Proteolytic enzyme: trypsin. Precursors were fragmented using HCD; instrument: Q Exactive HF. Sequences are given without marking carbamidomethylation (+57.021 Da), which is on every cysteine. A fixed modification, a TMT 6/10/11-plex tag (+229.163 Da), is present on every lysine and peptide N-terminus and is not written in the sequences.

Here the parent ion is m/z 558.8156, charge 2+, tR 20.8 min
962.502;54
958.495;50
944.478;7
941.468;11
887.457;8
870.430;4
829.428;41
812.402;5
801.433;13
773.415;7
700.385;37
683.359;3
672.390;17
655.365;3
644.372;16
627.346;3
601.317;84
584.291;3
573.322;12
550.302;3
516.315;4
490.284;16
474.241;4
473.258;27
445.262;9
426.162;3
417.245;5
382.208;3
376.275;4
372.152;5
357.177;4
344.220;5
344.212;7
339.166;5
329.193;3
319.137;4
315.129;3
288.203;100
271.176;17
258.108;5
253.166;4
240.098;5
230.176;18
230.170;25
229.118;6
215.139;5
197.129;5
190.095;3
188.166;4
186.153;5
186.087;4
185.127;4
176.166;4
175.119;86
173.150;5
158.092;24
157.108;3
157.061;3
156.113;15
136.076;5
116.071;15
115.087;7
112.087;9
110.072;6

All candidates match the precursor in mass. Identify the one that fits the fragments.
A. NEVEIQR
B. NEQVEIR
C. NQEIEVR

Answer: B

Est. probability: 0.99
Ions assigned:
y2: 288.203
y1: 175.119
b3: 601.317
b5: 829.428
b4: 700.385
b2: 473.258
cleaved tag: 230.170
y1-17: 158.092
a4: 672.390
y2-17: 271.176
y5: 644.372
a5: 801.433
a3: 573.322
a2: 445.262
Imm-R-17: 112.087
y6: 773.415
b1: 344.212
internal VE: 229.118
b5-17: 812.402
y3: 417.245
internal EQV-18: 339.166
internal EQ-18: 240.098
internal EQ: 258.108
y4: 516.315
internal EQV: 357.177
y1-18: 157.108
y5-17: 627.346
b3-17: 584.291
precursor-17^2+: 550.302
b4-17: 683.359